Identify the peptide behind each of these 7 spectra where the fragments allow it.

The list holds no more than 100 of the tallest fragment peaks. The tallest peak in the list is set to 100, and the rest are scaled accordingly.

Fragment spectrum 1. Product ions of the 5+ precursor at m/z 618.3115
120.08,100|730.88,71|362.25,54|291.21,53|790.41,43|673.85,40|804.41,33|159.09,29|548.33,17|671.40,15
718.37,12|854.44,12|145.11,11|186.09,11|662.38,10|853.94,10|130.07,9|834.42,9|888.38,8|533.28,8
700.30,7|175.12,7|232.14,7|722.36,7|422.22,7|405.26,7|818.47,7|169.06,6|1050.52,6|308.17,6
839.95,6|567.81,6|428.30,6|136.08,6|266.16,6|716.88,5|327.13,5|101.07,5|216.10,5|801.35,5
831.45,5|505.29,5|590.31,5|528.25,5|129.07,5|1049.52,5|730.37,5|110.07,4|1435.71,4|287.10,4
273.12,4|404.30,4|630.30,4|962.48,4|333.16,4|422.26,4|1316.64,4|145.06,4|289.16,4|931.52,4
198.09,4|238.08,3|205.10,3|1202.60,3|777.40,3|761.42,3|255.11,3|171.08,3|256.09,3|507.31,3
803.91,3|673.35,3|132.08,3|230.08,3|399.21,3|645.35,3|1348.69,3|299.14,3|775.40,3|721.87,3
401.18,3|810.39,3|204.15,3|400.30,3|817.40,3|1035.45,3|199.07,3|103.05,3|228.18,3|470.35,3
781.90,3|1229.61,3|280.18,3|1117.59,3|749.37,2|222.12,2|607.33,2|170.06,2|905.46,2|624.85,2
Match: (itraq4)-SGPFGQIFRPDNFVFGQSGAGN(deam)NWAK(itraq4)
Match confidence: high
Formula: C136[13C]6H203N37[15N]2O39 | Explained intensity: 69% | Bonds covered: 20 of 25 | Observed mass: 3086.521 Da | Stretches of unproven order: P3-F4, F8-R9, P10-D11, F15-Q17
Peak assignments: y1 = 291.21; y2 = 362.25; y3 = 548.33; y4 = 662.38; y5 = 777.40; y6 = 834.42; y7 = 905.46; y8 = 962.48; y9 = 1049.52; b1 = 232.14; b2 = 289.16; b4 = 533.28; b5 = 590.31; b6 = 718.37; b7 = 831.45; b9++ = 567.81; b11++ = 673.85; b12++ = 730.88; b13++ = 804.41; b14++ = 853.94; y3-NH3++ = 266.16; y4-NH3 = 645.35; y6-NH3 = 817.40; b9-NH3 = 1117.59; b10-H2O++ = 607.33; b12-H2O++ = 721.87; b12-NH3++ = 722.36; a1 = 204.15; a4 = 505.29; internal GA = 129.07; internal SG = 145.06; internal GQ = 186.09; internal QS-H2O = 198.09; internal FG = 205.10; internal QS = 216.10; internal DN = 230.08; internal GQS-H2O = 255.11; internal GQS = 273.12; internal GN(deam)N = 287.10; internal PDN = 327.13; internal FGQ = 333.16; imm Q = 101.07; imm F = 120.08; imm W = 159.09; cleaved tag = 145.11; b14++ iso1 = 854.44

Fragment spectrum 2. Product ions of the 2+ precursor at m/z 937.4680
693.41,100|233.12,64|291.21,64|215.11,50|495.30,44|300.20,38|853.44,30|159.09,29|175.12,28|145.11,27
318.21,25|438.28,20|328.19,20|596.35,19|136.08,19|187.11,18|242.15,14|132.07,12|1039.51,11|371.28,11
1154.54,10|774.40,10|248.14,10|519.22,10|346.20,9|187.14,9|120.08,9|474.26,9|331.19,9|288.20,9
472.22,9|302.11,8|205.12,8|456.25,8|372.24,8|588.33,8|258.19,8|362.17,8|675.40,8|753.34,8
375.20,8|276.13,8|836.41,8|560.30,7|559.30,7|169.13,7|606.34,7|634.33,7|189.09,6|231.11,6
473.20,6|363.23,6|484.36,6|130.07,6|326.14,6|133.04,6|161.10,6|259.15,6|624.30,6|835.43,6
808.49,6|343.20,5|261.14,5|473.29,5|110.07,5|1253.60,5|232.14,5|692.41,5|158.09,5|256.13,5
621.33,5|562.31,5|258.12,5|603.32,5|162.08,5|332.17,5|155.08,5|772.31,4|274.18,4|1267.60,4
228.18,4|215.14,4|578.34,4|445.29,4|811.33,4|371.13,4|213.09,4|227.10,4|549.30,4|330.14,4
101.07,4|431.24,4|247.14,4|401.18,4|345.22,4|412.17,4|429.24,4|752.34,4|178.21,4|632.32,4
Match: (itraq4)-SIQ(deam)FVDWC(cam)PTGFK(itraq4)
Match confidence: high
Formula: C82[13C]6H128N18[15N]2O23S | Explained intensity: 41% | Bonds covered: 12 of 12 | Observed mass: 1872.921 Da | Stretches of unproven order: none
Peak assignments: y1 = 291.21; y2 = 438.28; y3 = 495.30; y4 = 596.35; y5 = 693.41; y6 = 853.44; y7 = 1039.51; y8 = 1154.54; y9 = 1253.60; b1 = 232.14; b2 = 345.22; b3 = 474.26; b4 = 621.33; b6 = 835.43; y1-NH3 = 274.18; y4-H2O = 578.34; y5-H2O = 675.40; y6-NH3 = 836.41; b3-H2O = 456.25; b4-H2O = 603.32; internal PTG = 256.13; internal FVD = 362.17; internal VDW = 401.18; imm F = 120.08; imm C(cam) = 133.04; imm W = 159.09; cleaved tag = 145.11

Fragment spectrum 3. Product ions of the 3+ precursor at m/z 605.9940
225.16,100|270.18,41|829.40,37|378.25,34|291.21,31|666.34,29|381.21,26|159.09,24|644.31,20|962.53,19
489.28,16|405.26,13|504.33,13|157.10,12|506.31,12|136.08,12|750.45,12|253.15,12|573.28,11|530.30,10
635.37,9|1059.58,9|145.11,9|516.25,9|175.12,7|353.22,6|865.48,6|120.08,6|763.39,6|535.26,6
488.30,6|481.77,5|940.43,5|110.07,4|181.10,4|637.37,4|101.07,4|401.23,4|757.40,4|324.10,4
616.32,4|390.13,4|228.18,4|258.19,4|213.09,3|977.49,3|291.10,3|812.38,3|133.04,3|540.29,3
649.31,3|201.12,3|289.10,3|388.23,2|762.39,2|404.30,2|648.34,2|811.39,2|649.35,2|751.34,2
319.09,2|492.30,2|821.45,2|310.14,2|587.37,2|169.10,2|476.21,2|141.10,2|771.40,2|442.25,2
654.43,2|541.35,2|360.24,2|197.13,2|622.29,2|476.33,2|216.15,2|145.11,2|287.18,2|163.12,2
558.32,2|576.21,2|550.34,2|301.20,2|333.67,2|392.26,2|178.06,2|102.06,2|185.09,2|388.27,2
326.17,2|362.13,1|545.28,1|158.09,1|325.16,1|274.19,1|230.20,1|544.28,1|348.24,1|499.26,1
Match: (itraq4)-AANN(deam)GALPPDLSYIVR
Match confidence: very high
Formula: C78[13C]3H130N21[15N]O25 | Explained intensity: 21% | Bonds covered: 14 of 15 | Observed mass: 1814.960 Da | Stretches of unproven order: Y13-I14
Peak assignments: y1 = 175.12; y2 = 274.19; y4 = 550.34; y5 = 637.37; y6 = 750.45; y7 = 865.48; y8 = 962.53; y8++ = 481.77; y9 = 1059.58; y9++ = 530.30; b1 = 216.15; b2 = 287.18; b3 = 401.23; b4 = 516.25; b5 = 573.28; b6 = 644.31; b7 = 757.40; y1-NH3 = 158.09; a5 = 545.28; a6 = 616.32; imm Y = 136.08; cleaved tag = 145.11

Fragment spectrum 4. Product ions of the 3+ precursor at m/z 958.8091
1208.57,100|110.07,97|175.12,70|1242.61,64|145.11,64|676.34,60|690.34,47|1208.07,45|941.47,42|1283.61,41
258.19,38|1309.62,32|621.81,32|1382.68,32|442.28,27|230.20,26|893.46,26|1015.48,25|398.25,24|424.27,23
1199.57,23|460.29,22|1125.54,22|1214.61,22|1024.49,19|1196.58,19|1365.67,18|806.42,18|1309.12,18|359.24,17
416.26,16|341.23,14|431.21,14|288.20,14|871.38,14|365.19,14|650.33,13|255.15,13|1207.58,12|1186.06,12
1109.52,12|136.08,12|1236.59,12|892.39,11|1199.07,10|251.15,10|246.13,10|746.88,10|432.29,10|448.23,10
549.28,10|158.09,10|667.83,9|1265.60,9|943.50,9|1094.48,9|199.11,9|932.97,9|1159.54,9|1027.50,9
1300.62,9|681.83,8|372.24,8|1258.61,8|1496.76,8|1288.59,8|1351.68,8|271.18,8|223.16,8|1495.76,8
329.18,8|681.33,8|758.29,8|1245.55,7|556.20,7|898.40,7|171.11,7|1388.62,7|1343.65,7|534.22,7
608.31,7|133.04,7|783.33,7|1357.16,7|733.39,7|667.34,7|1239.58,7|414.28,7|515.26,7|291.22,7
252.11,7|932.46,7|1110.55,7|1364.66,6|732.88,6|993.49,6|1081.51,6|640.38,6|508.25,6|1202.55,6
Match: (itraq4)-LTTPTYGDLNHLVSATMSGVTTC(cam)LR + a sodium ion in place of a proton (+21.982 Da) (site open)
Match confidence: high
Observed mass: 2873.405 Da
Peak assignments: y1 = 175.12; y2 = 288.20; y3 = 448.23; y4 = 549.28; y5 = 650.33; y7 = 806.42; y8 = 893.46; y9 = 1024.49; y10 = 1125.54; y11 = 1196.58; y12 = 1283.61; y13 = 1382.68; y14 = 1495.76; y19++ = 1027.50; y21++ = 1159.54; y22++ = 1208.07; y23++ = 1258.61; y24++ = 1309.12; b1 = 258.19; b2 = 359.24; b3 = 460.29; b8 = 1015.48; b10 = 1242.61; b11++ = 690.34; b12++ = 746.88; y1-NH3 = 158.09; y2-NH3 = 271.18; y3-NH3 = 431.21; y12-H2O = 1265.60; y13-H2O = 1364.66; y22-H2O++ = 1199.07; y24-NH3++ = 1300.62; b2-H2O = 341.23; b3-H2O = 442.28; b5-H2O = 640.38; b11-H2O++ = 681.33; b11-NH3++ = 681.83; a1 = 230.20; a3 = 432.29; a10 = 1214.61; internal TP-CO = 171.11; internal TP = 199.11; internal HL-CO = 223.16; internal HL = 251.15; internal NH = 252.11; internal LNH = 365.19; internal PTYGD(na) = 556.20; imm H = 110.07; imm C(cam) = 133.04; imm Y = 136.08; cleaved tag = 145.11; y22-H2O++ iso1 = 1199.57; y22++ iso1 = 1208.57; y24++ iso1 = 1309.62; y14 iso1 = 1496.76

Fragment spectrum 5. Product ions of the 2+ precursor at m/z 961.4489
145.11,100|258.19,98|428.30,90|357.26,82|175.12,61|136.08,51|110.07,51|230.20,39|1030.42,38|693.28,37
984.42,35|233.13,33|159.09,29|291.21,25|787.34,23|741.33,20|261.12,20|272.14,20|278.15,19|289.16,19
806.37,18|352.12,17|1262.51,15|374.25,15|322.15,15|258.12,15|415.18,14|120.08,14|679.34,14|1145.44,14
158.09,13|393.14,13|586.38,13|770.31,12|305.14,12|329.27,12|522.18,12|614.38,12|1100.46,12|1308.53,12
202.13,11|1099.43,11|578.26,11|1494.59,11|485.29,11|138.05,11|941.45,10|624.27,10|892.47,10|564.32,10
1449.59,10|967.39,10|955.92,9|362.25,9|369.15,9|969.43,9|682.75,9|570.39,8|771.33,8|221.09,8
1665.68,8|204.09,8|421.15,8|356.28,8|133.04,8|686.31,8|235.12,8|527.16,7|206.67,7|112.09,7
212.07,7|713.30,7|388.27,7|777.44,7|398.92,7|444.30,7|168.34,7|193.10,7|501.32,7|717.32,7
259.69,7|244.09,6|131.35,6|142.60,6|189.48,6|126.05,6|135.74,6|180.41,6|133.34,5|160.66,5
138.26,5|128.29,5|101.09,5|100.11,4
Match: (itraq4)-LVAWYDNEYGYS(fo)NR
Match confidence: high
Formula: C85[13C]3H120N21[15N]O27 | Explained intensity: 53% | Bonds covered: 10 of 13 | Observed mass: 1920.883 Da | Stretches of unproven order: N7-E8, G10-S12
Peak assignments: y1 = 175.12; y2 = 289.16; y5 = 624.27; y6 = 787.34; y8 = 1030.42; y9 = 1145.44; y10 = 1308.53; y11 = 1494.59; b1 = 258.19; b2 = 357.26; b3 = 428.30; b4 = 614.38; b5 = 777.44; b6 = 892.47; y1-NH3 = 158.09; y2-NH3 = 272.14; y6-NH3 = 770.31; a1 = 230.20; a2 = 329.27; a4 = 586.38; internal YG-CO = 193.10; internal YG = 221.09; internal NE = 244.09; internal AW = 258.12; internal YDN = 393.14; internal YDNE = 522.18; imm R-NH3 = 112.09; imm Y = 136.08; imm W = 159.09; cleaved tag = 145.11

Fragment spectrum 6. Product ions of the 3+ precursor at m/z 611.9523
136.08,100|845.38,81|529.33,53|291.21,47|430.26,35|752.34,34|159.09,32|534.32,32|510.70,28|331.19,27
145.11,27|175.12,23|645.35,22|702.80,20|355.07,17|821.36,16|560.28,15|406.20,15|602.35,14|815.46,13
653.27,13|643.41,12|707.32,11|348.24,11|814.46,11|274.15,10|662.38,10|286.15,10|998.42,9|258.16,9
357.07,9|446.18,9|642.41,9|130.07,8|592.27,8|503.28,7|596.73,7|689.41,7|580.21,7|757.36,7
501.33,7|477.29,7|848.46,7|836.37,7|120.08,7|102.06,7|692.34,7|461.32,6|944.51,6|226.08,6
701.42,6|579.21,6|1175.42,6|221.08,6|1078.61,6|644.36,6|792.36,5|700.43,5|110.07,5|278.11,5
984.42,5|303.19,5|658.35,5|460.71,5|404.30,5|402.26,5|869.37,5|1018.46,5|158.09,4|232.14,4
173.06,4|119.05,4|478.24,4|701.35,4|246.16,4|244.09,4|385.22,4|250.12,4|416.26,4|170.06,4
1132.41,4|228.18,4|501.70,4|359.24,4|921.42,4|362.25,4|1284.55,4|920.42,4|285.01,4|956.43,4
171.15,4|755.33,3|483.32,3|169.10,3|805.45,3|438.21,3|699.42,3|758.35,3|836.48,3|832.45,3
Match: (itraq4)-WVVIGDENYGEGSSR + a sodium ion in place of a proton (+21.982 Da) (site open)
Match confidence: high
Observed mass: 1832.835 Da
Peak assignments: y1 = 175.12; y4 = 406.20; y6 = 592.27; y7 = 755.33; y8 = 869.37; y9++ = 510.70; y11++ = 596.73; y12++ = 653.27; y13++ = 702.80; y14++ = 752.34; b1 = 331.19; b2 = 430.26; b3 = 529.33; b4 = 642.41; b6 = 814.46; y1-NH3 = 158.09; y9-H2O++ = 501.70; y11-NH3 = 1175.42; a1 = 303.19; a2 = 402.26; a3 = 501.33; internal GD = 173.06; internal GEG-H2O = 226.08; internal GEG = 244.09; internal NY-CO = 250.12; internal NY = 278.11; imm E = 102.06; imm Y = 136.08; imm W = 159.09; cleaved tag = 145.11

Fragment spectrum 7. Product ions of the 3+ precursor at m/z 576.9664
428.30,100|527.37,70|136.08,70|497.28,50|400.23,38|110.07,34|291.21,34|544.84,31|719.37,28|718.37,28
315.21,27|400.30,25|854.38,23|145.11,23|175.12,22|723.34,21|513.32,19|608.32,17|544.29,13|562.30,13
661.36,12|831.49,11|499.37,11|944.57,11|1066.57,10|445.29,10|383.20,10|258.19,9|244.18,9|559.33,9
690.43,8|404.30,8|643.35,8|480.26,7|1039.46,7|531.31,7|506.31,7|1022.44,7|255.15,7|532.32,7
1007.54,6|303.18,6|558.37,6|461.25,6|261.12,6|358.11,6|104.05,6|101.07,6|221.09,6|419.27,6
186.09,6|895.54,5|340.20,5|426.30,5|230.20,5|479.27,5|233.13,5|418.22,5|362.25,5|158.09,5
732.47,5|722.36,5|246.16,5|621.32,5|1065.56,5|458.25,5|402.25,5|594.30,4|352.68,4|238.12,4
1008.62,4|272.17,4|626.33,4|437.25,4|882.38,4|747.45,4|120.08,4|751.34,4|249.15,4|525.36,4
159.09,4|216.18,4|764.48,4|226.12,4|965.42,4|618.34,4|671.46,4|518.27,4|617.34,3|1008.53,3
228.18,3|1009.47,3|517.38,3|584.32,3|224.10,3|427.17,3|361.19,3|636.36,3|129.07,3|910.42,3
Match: (itraq4)-VALVYGQMN(-nh3)EPPGAR
Match confidence: moderate
Observed mass: 1727.877 Da
Peak assignments: y1 = 175.12; y2 = 246.16; y3 = 303.18; y4 = 400.23; y5 = 497.28; y5++ = 249.15; y6 = 626.33; y7 = 723.34; y8 = 854.38; y10 = 1039.46; b1 = 244.18; b2 = 315.21; b3 = 428.30; b4 = 527.37; b5 = 690.43; b6 = 747.45; y1-NH3 = 158.09; y4-NH3 = 383.20; y5-NH3 = 480.26; y6-H2O = 608.32; y9-NH3 = 965.42; y10-NH3 = 1022.44; a1 = 216.18; a3 = 400.30; a4 = 499.37; internal GA = 129.07; internal GQ = 186.09; internal YG = 221.09; internal PGA = 226.12; internal MN(-nh3)E = 358.11; imm Q = 101.07; imm M = 104.05; imm Y = 136.08; cleaved tag = 145.11

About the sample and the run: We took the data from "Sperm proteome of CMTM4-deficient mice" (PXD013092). The sample analysed here came from Mus musculus. Experimental condition: material: sperm; itraq mix: Cmtm4 knockout and wild type. The proteins were cleaved with trypsin. The measurements were made on Q Exactive.